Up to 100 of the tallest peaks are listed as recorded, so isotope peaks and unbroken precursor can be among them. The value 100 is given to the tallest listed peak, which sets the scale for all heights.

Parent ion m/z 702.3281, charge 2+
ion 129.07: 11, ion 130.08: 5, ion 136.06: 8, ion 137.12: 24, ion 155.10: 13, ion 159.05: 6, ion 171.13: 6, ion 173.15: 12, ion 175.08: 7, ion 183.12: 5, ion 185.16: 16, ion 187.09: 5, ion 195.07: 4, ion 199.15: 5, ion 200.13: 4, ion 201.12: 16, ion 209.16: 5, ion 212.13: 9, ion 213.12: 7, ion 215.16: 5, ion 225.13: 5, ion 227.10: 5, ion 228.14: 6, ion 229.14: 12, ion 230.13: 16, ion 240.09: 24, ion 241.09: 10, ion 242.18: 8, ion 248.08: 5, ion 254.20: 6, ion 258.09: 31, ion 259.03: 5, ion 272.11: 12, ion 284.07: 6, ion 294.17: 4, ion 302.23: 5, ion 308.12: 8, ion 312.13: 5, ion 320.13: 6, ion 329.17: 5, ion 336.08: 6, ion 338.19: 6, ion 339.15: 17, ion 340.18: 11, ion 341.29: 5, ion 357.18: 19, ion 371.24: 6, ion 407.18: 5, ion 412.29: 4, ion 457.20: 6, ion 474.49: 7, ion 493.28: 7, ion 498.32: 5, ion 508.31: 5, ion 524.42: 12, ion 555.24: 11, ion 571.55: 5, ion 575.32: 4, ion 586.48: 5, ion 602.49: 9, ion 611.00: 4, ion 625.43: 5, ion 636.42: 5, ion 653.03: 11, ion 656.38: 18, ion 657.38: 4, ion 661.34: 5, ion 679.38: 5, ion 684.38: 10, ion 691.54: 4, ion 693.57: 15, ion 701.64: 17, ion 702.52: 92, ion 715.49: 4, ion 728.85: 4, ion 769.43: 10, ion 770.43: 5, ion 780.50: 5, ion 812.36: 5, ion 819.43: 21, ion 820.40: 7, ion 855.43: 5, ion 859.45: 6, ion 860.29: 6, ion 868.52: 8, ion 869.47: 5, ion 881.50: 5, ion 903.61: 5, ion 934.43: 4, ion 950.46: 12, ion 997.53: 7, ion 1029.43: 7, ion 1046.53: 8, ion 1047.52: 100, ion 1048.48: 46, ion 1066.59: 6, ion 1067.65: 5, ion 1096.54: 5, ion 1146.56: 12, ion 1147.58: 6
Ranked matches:
* QEVPMYTGPESR(+10.01) - 0.99
PTMs: a heavy SILAC label on R12; Chemical formula: C53[13C]6H92N12[15N]4O21S; Calculated mass: 1402.6426 Da; Precursor mass error: -0.7 ppm; Matched intensity: 42%; Bond coverage: 9 of 11; Protein's organism: Homo sapiens; Precursor neutral mass: 1402.642 Da; Order not fixed by the main ion series: Q1-E2, P9-E10
Annotated peaks:
136.06 Y immonium
185.16 y1
230.13 a2
240.09 b2-H2O
254.20 y2-H2O
258.09 b2
272.11 y2
329.17 a3
339.15 b3-H2O
357.18 b3
498.32 y4
524.42 y9 2+
555.24 y5
656.38 y6
657.38 y6 13C
693.57 parent-H2O 2+
819.43 y7
820.40 y7 13C
950.46 y8
1029.43 y9-H2O
1047.52 y9
1048.48 y9 13C
1146.56 y10
1147.58 y10 13C

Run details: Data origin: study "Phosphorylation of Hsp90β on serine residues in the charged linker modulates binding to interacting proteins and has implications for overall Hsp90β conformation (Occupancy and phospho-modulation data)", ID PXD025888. Sample organism: Homo sapiens. Instrument for these spectra: Orbitrap Fusion. Expect fragment mass errors of up to 0.5 m/z.